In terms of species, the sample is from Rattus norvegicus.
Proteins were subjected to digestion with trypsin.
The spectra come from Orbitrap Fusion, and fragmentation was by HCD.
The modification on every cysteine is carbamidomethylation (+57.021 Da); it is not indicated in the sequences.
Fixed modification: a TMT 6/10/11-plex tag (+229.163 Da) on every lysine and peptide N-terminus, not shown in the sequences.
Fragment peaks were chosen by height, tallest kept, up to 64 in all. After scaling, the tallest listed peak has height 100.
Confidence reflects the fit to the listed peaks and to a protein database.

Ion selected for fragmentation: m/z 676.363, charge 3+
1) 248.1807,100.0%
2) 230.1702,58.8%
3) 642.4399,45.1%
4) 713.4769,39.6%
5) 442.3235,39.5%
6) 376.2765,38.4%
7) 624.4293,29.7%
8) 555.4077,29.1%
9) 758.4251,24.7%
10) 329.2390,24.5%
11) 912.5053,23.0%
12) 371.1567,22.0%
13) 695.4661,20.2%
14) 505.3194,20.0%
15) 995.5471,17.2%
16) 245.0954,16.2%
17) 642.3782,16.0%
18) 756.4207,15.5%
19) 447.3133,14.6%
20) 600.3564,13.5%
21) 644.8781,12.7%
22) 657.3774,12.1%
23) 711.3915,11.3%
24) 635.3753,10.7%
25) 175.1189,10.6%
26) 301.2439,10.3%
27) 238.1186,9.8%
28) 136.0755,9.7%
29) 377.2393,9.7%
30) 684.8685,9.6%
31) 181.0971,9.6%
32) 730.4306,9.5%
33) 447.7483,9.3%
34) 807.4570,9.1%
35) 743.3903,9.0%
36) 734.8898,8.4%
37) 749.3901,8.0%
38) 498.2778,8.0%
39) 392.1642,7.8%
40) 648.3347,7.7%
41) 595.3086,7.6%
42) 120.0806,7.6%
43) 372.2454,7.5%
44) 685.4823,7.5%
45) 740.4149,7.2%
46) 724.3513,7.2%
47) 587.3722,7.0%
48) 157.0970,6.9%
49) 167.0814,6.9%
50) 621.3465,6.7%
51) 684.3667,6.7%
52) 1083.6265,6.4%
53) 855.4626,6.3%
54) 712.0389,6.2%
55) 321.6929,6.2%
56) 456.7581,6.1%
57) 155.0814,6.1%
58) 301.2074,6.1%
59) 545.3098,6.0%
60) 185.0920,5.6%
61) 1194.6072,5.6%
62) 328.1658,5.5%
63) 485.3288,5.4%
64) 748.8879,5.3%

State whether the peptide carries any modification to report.
Yes, it is modified: oxidation on M9.

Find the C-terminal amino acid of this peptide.
Lysine (K).

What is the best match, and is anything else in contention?
AALDGTPGM(+15.99)IGYGMAK - very strong, 99%

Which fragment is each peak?
136.0755 → immonium Y
230.1702 → cleaved tag
301.2074 → b1
372.2454 → b2
376.2765 → y1
447.3133 → y2
485.3288 → b3
600.3564 → b4
635.3753 → y4
657.3774 → b5
730.4306 → a6
740.4149 → b6-18
758.4251 → b6
912.5053 → b8

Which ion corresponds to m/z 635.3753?
At m/z 635.3753 the ion is y4, which denotes the last 4 residues (GMAK), charge 1+.

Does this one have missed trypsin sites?
No site was missed.

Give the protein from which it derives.
Dihydropteridine reductase (Qdpr, P11348), residues 136 to 151.